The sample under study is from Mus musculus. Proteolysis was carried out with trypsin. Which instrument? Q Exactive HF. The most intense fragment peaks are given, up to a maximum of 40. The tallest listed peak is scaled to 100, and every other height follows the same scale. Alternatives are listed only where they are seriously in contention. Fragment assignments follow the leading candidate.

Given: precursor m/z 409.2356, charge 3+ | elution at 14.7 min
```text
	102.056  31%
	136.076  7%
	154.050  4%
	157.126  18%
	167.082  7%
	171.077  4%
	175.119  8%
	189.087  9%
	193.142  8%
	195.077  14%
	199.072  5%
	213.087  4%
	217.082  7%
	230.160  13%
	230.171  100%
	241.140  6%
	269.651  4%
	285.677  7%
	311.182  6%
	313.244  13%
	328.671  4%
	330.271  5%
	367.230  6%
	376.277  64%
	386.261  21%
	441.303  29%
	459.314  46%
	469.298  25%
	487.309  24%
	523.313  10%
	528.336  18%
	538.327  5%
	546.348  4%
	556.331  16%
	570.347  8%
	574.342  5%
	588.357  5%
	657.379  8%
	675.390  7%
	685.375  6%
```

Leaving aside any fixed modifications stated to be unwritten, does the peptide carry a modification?
Yes, report a TMT 6/10/11-plex tag on the N-terminus, oxidation on M4 and a TMT 6/10/11-plex tag on K7.

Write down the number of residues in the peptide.
7 residues.

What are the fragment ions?
102.056 is immonium E, 230.171 is whole tag, 376.277 is y1, 386.261 is b2, 459.314 is a3, 469.298 is b3-H2O, 487.309 is b3, 570.347 is b4-CH4SO, 574.342 is y3-H2O, 657.379 is b5-CH4SO, 675.390 is y4-CH4SO

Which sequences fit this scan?
(+229.16)-VGTM(+15.99)SEK(+229.16)
Confidence in the match: 90%

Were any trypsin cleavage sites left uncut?
No missed sites.

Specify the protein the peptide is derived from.
Four and a half LIM domains protein 1 (Fhl1, A2AEX6), residues 27 to 33.